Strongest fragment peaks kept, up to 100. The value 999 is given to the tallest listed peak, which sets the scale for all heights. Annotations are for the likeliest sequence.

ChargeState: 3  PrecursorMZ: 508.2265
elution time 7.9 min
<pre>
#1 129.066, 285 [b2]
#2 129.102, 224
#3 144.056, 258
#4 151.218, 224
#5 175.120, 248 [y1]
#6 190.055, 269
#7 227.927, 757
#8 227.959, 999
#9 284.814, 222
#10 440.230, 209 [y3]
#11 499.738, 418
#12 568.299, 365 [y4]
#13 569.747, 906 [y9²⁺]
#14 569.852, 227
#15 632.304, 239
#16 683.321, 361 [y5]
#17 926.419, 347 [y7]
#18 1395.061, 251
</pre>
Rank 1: GAAANPDNEDQQHR
Match confidence: 99%
Elemental formula: C59H91N23O25; Theoretical neutral mass: 1521.6556 Da; Error: +1.3 ppm; Share of listed intensity explained: 40%; Backbone bonds with an ion: 7 of 13; Residues whose order the peaks leave open: G1-A2, A3-N5, P6-D7, N8-E9, Q12-H13

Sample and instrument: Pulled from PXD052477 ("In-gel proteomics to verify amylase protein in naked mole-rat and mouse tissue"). The study's record names Mus musculus and Heterocephalus glaber. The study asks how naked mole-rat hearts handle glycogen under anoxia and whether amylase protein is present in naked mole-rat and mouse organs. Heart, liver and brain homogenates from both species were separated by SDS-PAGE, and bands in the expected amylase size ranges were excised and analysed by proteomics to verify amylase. Sample details: extract: in-gel tryptic digest. The proteins had been digested by trypsin. MS2 spectra: HCD, acquired on Orbitrap Exploris 480.